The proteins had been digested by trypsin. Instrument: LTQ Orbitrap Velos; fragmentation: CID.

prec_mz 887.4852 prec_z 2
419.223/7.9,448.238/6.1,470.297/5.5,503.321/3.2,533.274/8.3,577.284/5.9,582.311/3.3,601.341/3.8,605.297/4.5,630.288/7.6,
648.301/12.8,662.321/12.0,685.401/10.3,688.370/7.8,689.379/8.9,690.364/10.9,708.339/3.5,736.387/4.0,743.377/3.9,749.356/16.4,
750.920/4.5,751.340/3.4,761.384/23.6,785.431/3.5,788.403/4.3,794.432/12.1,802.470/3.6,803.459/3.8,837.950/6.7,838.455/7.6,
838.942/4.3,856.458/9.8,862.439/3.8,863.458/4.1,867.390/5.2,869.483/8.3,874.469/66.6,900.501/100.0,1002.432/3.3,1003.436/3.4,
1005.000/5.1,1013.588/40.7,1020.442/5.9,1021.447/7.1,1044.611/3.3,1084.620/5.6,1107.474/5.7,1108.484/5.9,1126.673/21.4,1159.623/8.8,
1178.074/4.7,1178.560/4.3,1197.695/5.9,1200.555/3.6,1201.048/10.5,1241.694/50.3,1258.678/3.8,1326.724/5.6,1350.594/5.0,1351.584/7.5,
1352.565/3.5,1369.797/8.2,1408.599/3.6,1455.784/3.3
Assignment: VSSMKDLLPILEQ(deam)TAK [98%]
PTMs: deamidation on Q13 | Chemical formula: C78H136N18O26S | Matched intensity: 69% | Cleavages seen: 13 of 15 | Measured neutral mass: 1772.956 Da | Order taken from the database: T14-K16
Labelled peaks: y4 = 448.24, int KDLL = 470.30, b5 = 533.27, y5 = 577.28, int PILEQ(deam) = 582.31, b6-H2O = 630.29, b6 = 648.30, y12^2 = 685.40, y6 = 690.36, b7-H2O = 743.38, y13^2 = 750.92, b7 = 761.38, y7-H2O = 785.43, y14^2 = 794.43, y7 = 803.46, y15^2 = 837.95, y15^2 13C = 838.46, b8-H2O = 856.46, b8 = 874.47, y8 = 900.50, y9 = 1013.59, b10 = 1084.62, y10 = 1126.67, b11 = 1197.70, y11 = 1241.69, b12 = 1326.72, y12 = 1369.80, b13 = 1455.78